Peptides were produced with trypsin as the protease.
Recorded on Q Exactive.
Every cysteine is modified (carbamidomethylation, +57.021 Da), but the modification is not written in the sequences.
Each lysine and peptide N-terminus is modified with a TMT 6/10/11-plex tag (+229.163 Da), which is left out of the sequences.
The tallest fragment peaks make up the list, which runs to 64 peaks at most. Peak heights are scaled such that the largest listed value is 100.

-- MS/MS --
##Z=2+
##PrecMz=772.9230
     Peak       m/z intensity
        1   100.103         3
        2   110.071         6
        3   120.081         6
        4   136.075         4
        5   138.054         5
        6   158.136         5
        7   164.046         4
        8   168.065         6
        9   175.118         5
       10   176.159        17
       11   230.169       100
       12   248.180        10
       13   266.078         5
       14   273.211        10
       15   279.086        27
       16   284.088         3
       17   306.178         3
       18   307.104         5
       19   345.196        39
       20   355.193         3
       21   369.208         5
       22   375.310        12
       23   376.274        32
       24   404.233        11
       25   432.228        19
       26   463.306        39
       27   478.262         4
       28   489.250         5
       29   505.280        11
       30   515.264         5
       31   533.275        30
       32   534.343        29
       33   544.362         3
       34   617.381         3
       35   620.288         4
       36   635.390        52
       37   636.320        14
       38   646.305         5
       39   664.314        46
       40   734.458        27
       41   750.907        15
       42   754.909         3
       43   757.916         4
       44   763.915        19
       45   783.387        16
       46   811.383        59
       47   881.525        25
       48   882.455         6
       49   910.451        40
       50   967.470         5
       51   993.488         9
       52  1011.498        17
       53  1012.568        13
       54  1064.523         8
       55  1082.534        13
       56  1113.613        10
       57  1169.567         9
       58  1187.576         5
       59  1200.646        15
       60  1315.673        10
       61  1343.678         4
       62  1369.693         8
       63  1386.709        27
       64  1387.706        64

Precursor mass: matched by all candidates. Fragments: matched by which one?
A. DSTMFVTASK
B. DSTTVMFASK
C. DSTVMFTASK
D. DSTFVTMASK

Which one? A, DSTMFVTASK. Counting the matched b and y ions gives 18 for A, 12 for B, 14 for C and 12 for D.

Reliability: 0.99
Ion assignments:
| m/z | ion |
|---|---|
| 376.274 | y(1) |
| 463.306 | y(2) |
| 534.343 | y(3) |
| 635.390 | y(4) |
| 734.458 | y(5) |
| 881.525 | y(6) |
| 1012.568 | y(7) |
| 1113.613 | y(8) |
| 1200.646 | y(9) |
| 345.196 | b(1) |
| 432.228 | b(2) |
| 533.275 | b(3) |
| 664.314 | b(4) |
| 811.383 | b(5) |
| 910.451 | b(6) |
| 1011.498 | b(7) |
| 1082.534 | b(8) |
| 1169.567 | b(9) |
| 617.381 | y(4)-18 |
| 515.264 | b(3)-18 |
| 646.305 | b(4)-18 |
| 993.488 | b(7)-18 |
| 1064.523 | b(8)-18 |
| 404.233 | a(2) |
| 505.280 | a(3) |
| 636.320 | a(4) |
| 783.387 | a(5) |
| 882.455 | a(6) |
| 763.915 | precursor-18^2 |
| 120.081 | imm F |
| 230.169 | cleaved tag |